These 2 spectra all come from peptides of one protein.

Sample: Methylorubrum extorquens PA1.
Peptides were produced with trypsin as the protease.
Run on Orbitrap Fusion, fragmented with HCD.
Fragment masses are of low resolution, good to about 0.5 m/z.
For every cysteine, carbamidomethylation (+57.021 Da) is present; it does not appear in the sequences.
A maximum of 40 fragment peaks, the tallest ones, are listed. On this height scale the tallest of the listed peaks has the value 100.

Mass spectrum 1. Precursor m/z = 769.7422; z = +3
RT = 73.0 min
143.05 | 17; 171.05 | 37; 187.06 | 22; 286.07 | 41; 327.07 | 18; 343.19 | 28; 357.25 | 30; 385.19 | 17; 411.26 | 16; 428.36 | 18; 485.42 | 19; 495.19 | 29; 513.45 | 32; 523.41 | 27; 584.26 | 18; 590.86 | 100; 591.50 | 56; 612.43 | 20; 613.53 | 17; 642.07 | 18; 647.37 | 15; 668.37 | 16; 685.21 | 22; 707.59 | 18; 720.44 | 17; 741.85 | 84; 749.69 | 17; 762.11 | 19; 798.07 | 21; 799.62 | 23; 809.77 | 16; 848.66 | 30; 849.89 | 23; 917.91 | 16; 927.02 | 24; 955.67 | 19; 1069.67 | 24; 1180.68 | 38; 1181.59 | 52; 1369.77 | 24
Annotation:
590.86: y11^2
741.85: y14^2
286.07: b3
1180.68: y11
171.05: b2
513.45: b6
848.66: y16^2
357.25: b8^2
343.19: b4
799.62: y7
685.21: y13^2
798.07: y15^2
612.43: b7
955.67: y9
485.42: a6
428.36: a5 or y12^3
143.05: a2
668.37: y6
Potential peptides: {"VADGLGVTIISTPQGVMADHVAR": "99%"}

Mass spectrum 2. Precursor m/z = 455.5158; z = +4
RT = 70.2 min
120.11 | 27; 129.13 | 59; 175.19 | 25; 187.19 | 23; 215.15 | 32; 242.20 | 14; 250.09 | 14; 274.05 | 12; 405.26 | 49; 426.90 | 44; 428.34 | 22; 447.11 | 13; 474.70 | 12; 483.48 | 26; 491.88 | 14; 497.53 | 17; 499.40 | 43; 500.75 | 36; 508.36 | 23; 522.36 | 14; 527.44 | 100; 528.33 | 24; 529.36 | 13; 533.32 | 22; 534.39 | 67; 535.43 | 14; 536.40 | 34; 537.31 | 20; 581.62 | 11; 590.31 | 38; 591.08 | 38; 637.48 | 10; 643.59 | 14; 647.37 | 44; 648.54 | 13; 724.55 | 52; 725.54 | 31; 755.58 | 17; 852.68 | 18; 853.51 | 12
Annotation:
527.44: b5
724.55: y6
426.90: y7^2
590.31: y10^2
725.54: y6 isotope
483.48: y8^2
175.19: y1
528.33: b5 isotope
508.36: y4
428.34: b4
852.68: y7
755.58: b7
242.20: a2
581.62: y10-H2O^2
637.48: y5
Potential peptides: {"LRASVLDVLKSEGYIR": "99%"}

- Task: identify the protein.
  Small ribosomal subunit protein uS8 (rpsH, A0A1S1PAI5).

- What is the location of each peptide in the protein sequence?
  LRASVLDVLKSEGYIR (31-46), VADGLGVTIISTPQGVMADHVAR (96-118).

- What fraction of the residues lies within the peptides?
  They account for 39 of the protein's 131 residues (30%).